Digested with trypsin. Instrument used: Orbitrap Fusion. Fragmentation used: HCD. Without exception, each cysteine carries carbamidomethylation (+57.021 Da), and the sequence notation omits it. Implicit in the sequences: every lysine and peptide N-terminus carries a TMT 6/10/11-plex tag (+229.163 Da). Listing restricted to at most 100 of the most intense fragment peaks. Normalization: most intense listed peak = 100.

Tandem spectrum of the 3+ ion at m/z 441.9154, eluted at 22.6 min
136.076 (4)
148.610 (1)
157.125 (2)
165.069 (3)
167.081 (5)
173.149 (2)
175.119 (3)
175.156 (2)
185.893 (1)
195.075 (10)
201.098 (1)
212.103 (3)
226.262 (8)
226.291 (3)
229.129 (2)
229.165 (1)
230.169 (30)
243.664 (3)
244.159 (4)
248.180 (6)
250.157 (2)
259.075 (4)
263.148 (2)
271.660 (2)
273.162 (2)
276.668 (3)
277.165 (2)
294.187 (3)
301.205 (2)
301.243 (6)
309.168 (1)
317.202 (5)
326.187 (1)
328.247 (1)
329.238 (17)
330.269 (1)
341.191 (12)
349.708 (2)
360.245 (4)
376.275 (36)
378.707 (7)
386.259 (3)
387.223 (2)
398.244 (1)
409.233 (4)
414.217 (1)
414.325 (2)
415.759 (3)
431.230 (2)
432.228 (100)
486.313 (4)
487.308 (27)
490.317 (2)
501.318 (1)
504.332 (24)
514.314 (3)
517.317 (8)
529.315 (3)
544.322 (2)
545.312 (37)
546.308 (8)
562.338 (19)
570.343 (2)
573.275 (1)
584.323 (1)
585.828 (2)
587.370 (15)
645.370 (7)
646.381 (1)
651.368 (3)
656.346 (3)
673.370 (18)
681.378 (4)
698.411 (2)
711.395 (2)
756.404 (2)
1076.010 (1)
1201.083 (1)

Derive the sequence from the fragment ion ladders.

In neutral form, the 3+ precursor at m/z 441.9154 has a mass of 1322.724 Da.

y ions in order from the C-terminus, measured from water plus a proton (19.018):
y1 376.275: +357.257 = K(+229.16)
y2 504.332: +128.057 = Q
y3 651.368: +147.036 = M(+15.99)
End of the y ladder to MH+: 672.36 = residues not identified by this step

Reading from the N-terminal end, the b series starts at a proton (1.007):
b1 317.202: +316.195 = S with the terminal +229.16
b2 432.228: +115.026 = D
b3 545.312: +113.084 = L/I
b4 673.370: +128.058 = Q
Last b -> MH+ - H2O (whole peptide): 632.35 = residues not identified by this step

The sequence assigned to this spectrum is SDLQM[Oxidation]QK, and its computed mass is 1322.727 Da. Telling L from I takes more than these masses.

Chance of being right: 99%
What each peak is: 230.17 cleaved tag, 244.16 y2-NH3++, 294.19 y3-CH4SO++, 317.20 b1, 326.19 y3++, 376.28 y1, 414.22 b2-H2O, 432.23 b2, 487.31 y2-NH3, 504.33 y2, 517.32 a3, 545.31 b3, 587.37 y3-CH4SO, 651.37 y3, 656.35 b4-NH3, 673.37 b4, 756.40 b5-CH4SO